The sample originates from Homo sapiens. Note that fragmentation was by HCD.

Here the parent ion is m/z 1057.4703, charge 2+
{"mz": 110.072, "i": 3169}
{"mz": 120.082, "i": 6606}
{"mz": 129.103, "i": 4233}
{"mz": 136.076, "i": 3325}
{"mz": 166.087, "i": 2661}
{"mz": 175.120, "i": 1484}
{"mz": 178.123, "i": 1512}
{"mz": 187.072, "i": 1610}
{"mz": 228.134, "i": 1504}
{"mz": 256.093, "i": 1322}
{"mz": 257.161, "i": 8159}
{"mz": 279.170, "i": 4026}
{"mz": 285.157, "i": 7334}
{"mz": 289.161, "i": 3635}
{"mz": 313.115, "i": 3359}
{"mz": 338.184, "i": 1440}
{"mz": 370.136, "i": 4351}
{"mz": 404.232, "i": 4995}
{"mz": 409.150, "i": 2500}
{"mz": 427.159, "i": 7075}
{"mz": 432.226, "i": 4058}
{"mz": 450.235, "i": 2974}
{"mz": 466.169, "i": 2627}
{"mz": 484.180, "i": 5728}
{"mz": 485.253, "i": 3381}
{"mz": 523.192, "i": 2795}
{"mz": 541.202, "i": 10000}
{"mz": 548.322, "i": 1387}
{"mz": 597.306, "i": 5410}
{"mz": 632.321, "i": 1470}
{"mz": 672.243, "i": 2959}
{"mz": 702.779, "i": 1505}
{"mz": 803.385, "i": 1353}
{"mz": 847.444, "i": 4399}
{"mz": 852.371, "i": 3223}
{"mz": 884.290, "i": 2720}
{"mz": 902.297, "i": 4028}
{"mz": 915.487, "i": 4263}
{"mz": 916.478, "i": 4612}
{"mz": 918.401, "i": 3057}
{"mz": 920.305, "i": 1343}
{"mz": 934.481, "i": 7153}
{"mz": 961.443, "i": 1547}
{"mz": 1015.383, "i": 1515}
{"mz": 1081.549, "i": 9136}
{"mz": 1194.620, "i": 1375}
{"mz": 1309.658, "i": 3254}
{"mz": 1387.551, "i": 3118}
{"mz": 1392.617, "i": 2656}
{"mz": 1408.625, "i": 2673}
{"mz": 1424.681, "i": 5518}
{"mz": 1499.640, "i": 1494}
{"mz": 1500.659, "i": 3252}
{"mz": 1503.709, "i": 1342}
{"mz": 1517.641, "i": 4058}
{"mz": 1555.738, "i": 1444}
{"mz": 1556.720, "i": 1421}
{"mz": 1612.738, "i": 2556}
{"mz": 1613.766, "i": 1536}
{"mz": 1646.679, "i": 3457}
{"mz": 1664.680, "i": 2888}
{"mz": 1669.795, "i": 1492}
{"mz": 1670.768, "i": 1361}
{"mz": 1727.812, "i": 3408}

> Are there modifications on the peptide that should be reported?
None to report.

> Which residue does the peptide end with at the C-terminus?
F (phenylalanine).

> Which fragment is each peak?
541.20 → b8-H2O
1081.55 → y10
285.16 → internal GGGL
934.48 → y9
427.16 → b6-H2O
120.08 → immonium F
484.18 → b7-H2O
1424.68 → y13
597.31 → y6
916.48 → y9-H2O
847.44 → y8
370.14 → b5-H2O
1517.64 → b16
902.30 → b11-H2O
279.17 → y2
1646.68 → b17-H2O
485.25 → internal IFSH
313.12 → b4-H2O
1309.66 → y12
852.37 → b18-H2O++
110.07 → immonium H
918.40 → b20++
450.24 → y5
672.24 → b9-H2O
1664.68 → b17
166.09 → y1
1612.74 → y15
187.07 → b2
1015.38 → b12-H2O
702.78 → b15++
228.13 → internal GGL
1499.64 → b16-H2O
1669.80 → y16
1555.74 → y14
338.18 → internal SHI
1194.62 → y11
920.31 → b11
256.09 → b3-H2O

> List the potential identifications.
EGSGGGGGMDDIFSHIFGGGLF [99%]

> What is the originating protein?
DnaJ homolog subfamily A member 2 (DNAJA2, O60884), residues 76 to 97.

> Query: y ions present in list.
y1, y2, y5, y6, y8, y9, y10, y11, y12, y13, y14, y15 and y16.

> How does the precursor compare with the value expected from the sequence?
Error +2.3 ppm vs. calculated m/z 1057.4678.

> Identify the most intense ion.
You are looking at b8-H2O at m/z 541.202, which corresponds to the first 8 residues (EGSGGGGG), charge 1+ after loss of water.